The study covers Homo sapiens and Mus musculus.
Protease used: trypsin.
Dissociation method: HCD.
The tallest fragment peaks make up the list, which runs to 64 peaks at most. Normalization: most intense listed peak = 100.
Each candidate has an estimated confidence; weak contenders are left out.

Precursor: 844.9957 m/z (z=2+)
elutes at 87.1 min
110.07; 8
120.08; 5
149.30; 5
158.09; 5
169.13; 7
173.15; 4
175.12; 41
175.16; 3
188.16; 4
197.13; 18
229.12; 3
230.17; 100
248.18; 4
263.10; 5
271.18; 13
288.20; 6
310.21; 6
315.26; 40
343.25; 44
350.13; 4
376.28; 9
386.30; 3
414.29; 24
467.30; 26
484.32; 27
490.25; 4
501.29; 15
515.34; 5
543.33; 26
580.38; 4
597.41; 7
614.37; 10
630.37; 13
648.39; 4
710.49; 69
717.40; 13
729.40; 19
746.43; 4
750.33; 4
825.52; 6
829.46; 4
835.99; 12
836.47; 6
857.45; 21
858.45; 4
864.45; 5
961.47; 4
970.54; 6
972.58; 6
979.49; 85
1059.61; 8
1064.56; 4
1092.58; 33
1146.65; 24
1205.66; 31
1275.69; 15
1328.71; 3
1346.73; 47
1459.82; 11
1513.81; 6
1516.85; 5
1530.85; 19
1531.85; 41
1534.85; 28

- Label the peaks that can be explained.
  imm(F) (120.08); y1-NH3 (158.09); int. PV-CO (169.13); y1 (175.12); int. PV (197.13); int. DL (229.12); intact tag (230.17); int. FD (263.10); y2-NH3 (271.18); y2 (288.20); int. LPV (310.21); a1 (315.26); b1 (343.25); int. SFD (350.13); a2 (386.30); b2 (414.29); y4-NH3 (467.30); y4 (484.32); a3 (515.34); b3 (543.33); y5-NH3 (580.38); y5 (597.41); b4 (630.37); y6 (710.49); b5 (717.40); y7 (825.52); precursor-H2O(2+) (835.99); precursor-NH3(2+) (836.47); y8 (972.58); b7 (979.49); y9 (1059.61); b8 (1092.58); y10 (1146.65); b9 (1205.66); y11 (1275.69); y12-H2O (1328.71); y12 (1346.73)

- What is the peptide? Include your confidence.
  * [TMT6plex]-IAESSFDLLPVIR: very strong, 99%

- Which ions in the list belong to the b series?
  b1, b2, b3, b4, b5, b7, b8 and b9.

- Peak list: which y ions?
  y1, y2, y4, y5, y6, y7, y8, y9, y10, y11 and y12.

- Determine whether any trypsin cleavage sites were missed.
  There are none.